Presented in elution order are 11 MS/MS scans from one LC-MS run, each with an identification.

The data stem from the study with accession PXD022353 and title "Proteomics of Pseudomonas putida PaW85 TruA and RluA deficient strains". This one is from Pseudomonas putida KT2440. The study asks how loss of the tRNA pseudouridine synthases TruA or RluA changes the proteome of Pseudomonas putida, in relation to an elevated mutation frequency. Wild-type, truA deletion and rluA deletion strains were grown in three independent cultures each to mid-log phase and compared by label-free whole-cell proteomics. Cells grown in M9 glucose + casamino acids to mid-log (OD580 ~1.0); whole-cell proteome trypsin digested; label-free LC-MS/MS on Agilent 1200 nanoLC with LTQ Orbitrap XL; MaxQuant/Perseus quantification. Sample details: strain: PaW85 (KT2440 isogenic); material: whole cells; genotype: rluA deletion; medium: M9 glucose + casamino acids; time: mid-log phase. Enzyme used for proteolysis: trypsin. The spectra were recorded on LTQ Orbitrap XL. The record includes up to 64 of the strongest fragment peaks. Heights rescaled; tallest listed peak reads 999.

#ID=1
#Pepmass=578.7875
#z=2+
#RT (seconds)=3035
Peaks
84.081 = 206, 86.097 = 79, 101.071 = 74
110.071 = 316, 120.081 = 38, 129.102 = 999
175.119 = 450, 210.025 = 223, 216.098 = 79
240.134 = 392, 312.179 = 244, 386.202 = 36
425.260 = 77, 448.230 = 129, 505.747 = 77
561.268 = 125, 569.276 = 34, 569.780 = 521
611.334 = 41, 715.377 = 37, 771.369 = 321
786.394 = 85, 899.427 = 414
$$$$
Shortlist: {"EKQC(cam)WLHR": "99%"}
Intensity explained: 65%
Source protein: Glycosyl transferase (PP_1786, Q88LZ0)
Neutral mass: 1155.560 Da
Interpreted peaks: 84.081 = imm K-NH3, 86.097 = imm L/I, 101.071 = imm Q, 110.071 = imm H, 175.119 = y1, 240.134 = b2-H2O, 312.179 = y2, 386.202 = b3, 425.260 = y3, 505.747 = y7-NH3^2, 569.780 = precursor-H2O^2, 611.334 = y4, 771.369 = y5, 899.427 = y6

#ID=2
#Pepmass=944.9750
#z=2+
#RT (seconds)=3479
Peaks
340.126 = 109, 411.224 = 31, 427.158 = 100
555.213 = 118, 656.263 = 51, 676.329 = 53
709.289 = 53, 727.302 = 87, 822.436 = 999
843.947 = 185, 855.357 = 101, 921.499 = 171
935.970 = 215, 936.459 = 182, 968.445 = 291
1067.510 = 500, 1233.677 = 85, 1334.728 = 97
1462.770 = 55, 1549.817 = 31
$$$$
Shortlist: {"SDHSGATAQIVPGKEYTK": "99%"}
Intensity explained: 100%
Source protein: SH3b domain-containing protein (PP_1245, Q88NG4)
Neutral mass: 1887.935 Da
Interpreted peaks: 340.126 = b3, 411.224 = y3, 427.158 = b4, 555.213 = b6, 656.263 = b7, 676.329 = PGKEYT internal, 709.289 = b8-H2O, 727.302 = b8, 822.436 = y7, 843.947 = y16^2, 855.357 = b9, 921.499 = y8, 935.970 = precursor-H2O^2, 936.459 = precursor-NH3^2, 968.445 = b10, 1067.510 = b11, 1233.677 = y11, 1334.728 = y12, 1462.770 = y14, 1549.817 = y15

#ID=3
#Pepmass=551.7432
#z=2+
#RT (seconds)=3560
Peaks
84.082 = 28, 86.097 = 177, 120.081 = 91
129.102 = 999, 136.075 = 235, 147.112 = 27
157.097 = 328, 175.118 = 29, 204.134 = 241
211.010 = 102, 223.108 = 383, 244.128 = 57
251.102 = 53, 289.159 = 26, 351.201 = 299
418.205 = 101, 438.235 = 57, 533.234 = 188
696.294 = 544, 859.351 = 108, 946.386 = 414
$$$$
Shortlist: {"GVSYYDENR": "99%"}
Intensity explained: 77%
Source protein: Quinoprotein glucose dehydrogenase (gcd, Q88MX4)
Neutral mass: 1101.472 Da
Interpreted peaks: 129.102 = a2, 136.075 = imm Y, 157.097 = b2, 175.118 = y1, 223.108 = SY-CO internal, 244.128 = b3, 251.102 = SY internal, 289.159 = y2, 418.205 = y3, 533.234 = y4, 696.294 = y5, 859.351 = y6, 946.386 = y7

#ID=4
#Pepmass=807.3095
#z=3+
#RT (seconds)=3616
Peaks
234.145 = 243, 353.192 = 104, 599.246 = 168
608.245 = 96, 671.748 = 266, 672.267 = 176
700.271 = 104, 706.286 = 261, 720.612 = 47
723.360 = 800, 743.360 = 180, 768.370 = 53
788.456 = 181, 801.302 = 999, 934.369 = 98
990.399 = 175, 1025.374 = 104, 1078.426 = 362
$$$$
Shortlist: {"GMDHDSMKGMDHGSMEGMDHSK": "90%"}
Intensity explained: 67%
Source protein: Metal-binding protein (PP_5732, A0A140FWT6)
Neutral mass: 2418.907 Da
Interpreted peaks: 234.145 = y2, 353.192 = y3-H2O, 599.246 = y11-H2O^2, 608.245 = y11^2, 671.748 = b12^2, 700.271 = b13^2, 706.286 = y19^3, 801.302 = precursor-H2O^3, 934.369 = y8, 990.399 = y18^2, 1025.374 = b19^2, 1078.426 = y10

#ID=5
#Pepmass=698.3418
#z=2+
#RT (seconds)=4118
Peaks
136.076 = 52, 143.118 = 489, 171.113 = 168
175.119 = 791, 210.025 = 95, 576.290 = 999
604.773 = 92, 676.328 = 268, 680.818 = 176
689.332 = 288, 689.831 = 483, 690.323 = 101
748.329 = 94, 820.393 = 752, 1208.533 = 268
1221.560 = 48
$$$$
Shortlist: {"AVGTYRGDNWTR": "90%"}
Intensity explained: 88%
Source protein: Uncharacterized protein (PP_1246, Q88NG3)
Neutral mass: 1394.669 Da
Interpreted peaks: 136.076 = imm Y, 143.118 = a2, 171.113 = b2, 175.119 = y1, 576.290 = y4, 604.773 = y10-NH3^2, 689.332 = precursor-H2O^2, 689.831 = precursor-NH3^2, 748.329 = y6, 820.393 = b8, 1208.533 = y10-NH3, 1221.560 = b11

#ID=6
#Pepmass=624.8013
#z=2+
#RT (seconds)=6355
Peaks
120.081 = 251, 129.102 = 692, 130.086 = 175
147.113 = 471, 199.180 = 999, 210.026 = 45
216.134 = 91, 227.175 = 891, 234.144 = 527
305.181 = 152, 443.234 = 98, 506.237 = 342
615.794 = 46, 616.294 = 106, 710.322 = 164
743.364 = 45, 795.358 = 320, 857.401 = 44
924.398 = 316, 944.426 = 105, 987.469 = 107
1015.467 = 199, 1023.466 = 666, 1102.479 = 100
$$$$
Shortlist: {"RAYDFGFSASK": "99%"}
Intensity explained: 52%
Source protein: DUF1329 domain-containing protein (PP_0766, Q88PT2)
Neutral mass: 1247.588 Da
Interpreted peaks: 120.081 = imm F, 129.102 = y1-H2O, 130.086 = y1-NH3, 147.113 = y1, 216.134 = y2-H2O, 234.144 = y2, 305.181 = y3, 506.237 = b4, 615.794 = precursor-H2O^2, 616.294 = precursor-NH3^2, 710.322 = b6, 743.364 = y7, 857.401 = b7, 944.426 = b8, 987.469 = a9, 1015.467 = b9, 1102.479 = b10

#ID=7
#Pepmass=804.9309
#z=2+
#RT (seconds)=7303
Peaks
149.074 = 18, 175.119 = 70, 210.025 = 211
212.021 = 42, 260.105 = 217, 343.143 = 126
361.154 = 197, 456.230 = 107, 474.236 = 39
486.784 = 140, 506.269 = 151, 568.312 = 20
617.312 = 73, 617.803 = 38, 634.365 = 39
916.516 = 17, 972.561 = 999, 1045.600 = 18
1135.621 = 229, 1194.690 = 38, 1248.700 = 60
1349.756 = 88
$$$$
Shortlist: {"MQTLYPQIKPYAR": "99%"}
Intensity explained: 84%
Source protein: Proline iminopeptidase (pip, Q88D01)
Neutral mass: 1607.847 Da
Interpreted peaks: 175.119 = y1, 260.105 = b2, 343.143 = b3-H2O, 361.154 = b3, 456.230 = b4-H2O, 474.236 = b4, 486.784 = y8^2, 506.269 = y4, 568.312 = y9^2, 634.365 = y5, 972.561 = y8, 1135.621 = y9, 1248.700 = y10, 1349.756 = y11

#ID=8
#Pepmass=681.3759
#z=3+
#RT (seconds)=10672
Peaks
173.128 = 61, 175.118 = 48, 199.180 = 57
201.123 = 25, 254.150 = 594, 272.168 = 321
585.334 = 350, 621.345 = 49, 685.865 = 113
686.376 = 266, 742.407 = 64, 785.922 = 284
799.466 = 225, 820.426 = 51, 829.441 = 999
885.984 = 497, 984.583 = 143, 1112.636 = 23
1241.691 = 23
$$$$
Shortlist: {"ASILSSIEEQGKLTPELAR": "99%"}
Intensity explained: 91%
Source protein: Transcriptional accessory protein (yhgF, Q88R88)
Neutral mass: 2041.106 Da
Interpreted peaks: 173.128 = SI-CO internal, 175.118 = y1, 201.123 = SI internal, 254.150 = b3-H2O, 585.334 = y5, 621.345 = y11^2, 685.865 = y12^2, 686.376 = y6, 742.407 = y13^2, 785.922 = y14^2, 799.466 = y7, 820.426 = y15-H2O^2, 829.441 = y15^2, 885.984 = y16^2, 984.583 = y9, 1112.636 = y10, 1241.691 = y11

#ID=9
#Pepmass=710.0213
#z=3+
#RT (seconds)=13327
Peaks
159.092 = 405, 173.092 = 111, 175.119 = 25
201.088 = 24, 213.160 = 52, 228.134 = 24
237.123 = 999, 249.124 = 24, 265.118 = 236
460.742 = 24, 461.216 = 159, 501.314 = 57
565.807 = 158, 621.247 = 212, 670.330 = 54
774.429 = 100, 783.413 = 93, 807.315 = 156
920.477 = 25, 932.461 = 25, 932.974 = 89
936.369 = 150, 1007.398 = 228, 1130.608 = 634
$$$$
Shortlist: {"TYATDFDALPLHLYANFR": "90%"}
Intensity explained: 59%
Source protein: DNA 3'-5' helicase (PP_3681, Q88GN9)
Neutral mass: 2127.042 Da
Interpreted peaks: 173.092 = AT internal, 175.119 = y1, 237.123 = a2, 265.118 = b2, 460.742 = y7^2, 565.807 = y9^2, 670.330 = y5, 783.413 = y6, 920.477 = y7, 932.461 = y16^2, 1130.608 = y9

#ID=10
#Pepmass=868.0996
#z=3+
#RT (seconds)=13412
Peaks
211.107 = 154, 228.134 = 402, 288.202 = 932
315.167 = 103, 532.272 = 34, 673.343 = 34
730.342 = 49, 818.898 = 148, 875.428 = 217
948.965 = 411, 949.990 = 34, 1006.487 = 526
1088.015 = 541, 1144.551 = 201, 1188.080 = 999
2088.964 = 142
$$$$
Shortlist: {"VQSLYDFLYEPPRFVTDEDIR": "90%"}
Intensity explained: 96%
Source protein: Helicase SNF2/RAD54 family (PP_2146, Q88KZ3)
Neutral mass: 2601.277 Da
Interpreted peaks: 211.107 = b2-NH3, 228.134 = b2, 288.202 = y2, 315.167 = b3, 532.272 = y4, 730.342 = y6-H2O, 818.898 = y13^2, 875.428 = y14^2, 948.965 = y15^2, 1006.487 = y16^2, 1088.015 = y17^2, 1144.551 = y18^2, 1188.080 = y19^2

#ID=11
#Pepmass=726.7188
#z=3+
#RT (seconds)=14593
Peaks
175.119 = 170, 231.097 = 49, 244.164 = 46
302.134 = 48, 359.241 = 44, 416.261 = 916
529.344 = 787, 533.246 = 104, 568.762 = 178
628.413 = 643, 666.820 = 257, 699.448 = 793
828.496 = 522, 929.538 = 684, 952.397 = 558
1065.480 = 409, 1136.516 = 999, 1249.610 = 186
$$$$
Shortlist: {"DILHDQDDLALTEAVIGLAR": "99%"}
Intensity explained: 99%
Source protein: Sensory box protein (PP_2258, Q88KN2)
Neutral mass: 2177.135 Da
Interpreted peaks: 175.119 = y1, 231.097 = TE internal, 302.134 = TEA internal, 359.241 = y3, 416.261 = y4, 529.344 = y5, 533.246 = b9^2, 568.762 = b10^2, 628.413 = y6, 666.820 = b12-H2O^2, 699.448 = y7, 828.496 = y8, 929.538 = y9, 952.397 = b8, 1065.480 = b9, 1136.516 = b10, 1249.610 = b11